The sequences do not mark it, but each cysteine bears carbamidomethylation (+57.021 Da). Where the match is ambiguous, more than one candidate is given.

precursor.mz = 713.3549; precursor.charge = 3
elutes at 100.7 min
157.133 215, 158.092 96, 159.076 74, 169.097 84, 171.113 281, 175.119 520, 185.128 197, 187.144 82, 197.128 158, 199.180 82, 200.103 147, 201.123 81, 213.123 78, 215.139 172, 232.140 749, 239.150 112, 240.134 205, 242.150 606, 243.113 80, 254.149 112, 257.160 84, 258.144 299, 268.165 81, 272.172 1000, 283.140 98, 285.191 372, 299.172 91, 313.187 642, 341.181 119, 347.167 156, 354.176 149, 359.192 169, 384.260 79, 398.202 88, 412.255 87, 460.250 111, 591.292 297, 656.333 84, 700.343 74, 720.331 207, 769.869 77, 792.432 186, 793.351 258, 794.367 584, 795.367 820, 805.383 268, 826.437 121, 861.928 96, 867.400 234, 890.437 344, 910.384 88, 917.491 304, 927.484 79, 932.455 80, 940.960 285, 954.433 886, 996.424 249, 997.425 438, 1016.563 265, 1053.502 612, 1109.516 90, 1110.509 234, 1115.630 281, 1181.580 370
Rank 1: SGLTGLADNQKVSFEMLDGR (prob. 99%)
Chemical formula: C90H148N26O32S
Protein match: Cold shock family protein (SPO1275, Q5LTY5)
Protein positions: 37-56
Measured neutral mass: 2137.043 Da
Order taken from the database: S1-L3, D8-K11
Peak annotations: int(LA-CO) = 157.133; y1-NH3 = 158.092; int(TG) = 159.076; int(GL) = 171.113; y1 = 175.119; int(LA) = 185.128; int(LT-CO) = 187.144; int(LT-H2O) = 197.128; int(LT) = 215.139; y2 = 232.140; b3-H2O = 240.134; int(GLA) = 242.150; int(QK) = 257.160; b3 = 258.144; b4-H2O = 341.181; y3 = 347.167; b4 = 359.192; b5-H2O = 398.202; y4 = 460.250; y5 = 591.292; y6 = 720.331; y13 2+ = 769.869; y14 2+ = 805.383; y15 2+ = 861.928; y7 = 867.400; y16 2+ = 890.437; y17-NH3 2+ = 932.455; y17 2+ = 940.960; y8 = 954.433; y9 = 1053.502

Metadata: The study covers Alteromonas macleodii and Ruegeria pomeroyi DSS-3. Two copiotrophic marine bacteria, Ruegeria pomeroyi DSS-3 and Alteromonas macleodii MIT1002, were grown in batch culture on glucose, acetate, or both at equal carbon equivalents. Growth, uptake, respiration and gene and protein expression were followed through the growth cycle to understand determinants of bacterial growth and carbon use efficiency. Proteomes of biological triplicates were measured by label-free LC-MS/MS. Recorded for this sample: strain: DSS-3; material: cells; medium: glucose + acetate. Proteolysis was carried out with trypsin. The peptides were measured on Orbitrap Fusion.